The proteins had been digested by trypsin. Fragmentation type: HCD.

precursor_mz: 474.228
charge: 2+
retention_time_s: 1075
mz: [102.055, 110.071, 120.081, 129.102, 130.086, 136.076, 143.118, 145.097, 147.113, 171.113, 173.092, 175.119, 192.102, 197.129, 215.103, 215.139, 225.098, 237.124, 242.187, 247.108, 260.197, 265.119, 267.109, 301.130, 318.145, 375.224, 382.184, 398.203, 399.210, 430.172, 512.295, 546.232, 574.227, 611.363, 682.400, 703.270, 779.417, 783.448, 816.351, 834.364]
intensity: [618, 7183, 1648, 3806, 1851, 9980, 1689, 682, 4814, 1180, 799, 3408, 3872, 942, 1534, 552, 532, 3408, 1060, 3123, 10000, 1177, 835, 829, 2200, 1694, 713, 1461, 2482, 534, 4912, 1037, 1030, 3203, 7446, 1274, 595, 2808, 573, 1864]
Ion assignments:
398.203: y3 +HEL
834.364: y7
171.113: b2 +IG
816.351: b7
143.118: a2
430.172: internal-EYH
102.055: immonium E
110.071: immonium H
136.076: immonium Y
Sequences that fit: {"IGSEYHEL": 0.60}